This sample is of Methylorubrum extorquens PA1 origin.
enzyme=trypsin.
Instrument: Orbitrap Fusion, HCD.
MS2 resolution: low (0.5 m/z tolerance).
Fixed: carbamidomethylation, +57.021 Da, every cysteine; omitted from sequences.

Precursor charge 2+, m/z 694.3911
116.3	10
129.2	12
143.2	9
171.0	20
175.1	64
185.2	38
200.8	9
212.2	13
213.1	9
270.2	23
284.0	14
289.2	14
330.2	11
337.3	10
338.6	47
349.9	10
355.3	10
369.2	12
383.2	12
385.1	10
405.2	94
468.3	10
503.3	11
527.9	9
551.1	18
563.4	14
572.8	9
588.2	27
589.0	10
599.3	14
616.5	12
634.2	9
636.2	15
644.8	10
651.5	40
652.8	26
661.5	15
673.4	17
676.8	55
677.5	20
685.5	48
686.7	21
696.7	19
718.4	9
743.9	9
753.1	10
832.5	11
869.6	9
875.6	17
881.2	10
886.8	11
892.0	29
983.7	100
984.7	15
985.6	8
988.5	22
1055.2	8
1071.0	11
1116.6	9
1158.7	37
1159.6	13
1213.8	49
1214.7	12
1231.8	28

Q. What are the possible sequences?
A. VIGILSERDVMR
Conf.: 99%

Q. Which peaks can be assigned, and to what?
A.
b_9+	983.7
y_3+	405.2
y_1+	175.1
b_11+	1213.8
precursor-H2O++	685.5
a_2+	185.2
b_3+	270.2
y_8-NH3+	988.5
b_9+ isotope	984.7
y_2-NH3+	289.2
b_4+	383.2
b_11+ isotope	1214.7
y_4-NH3+ or y_8++	503.3
a_4+	355.3
a_5+	468.3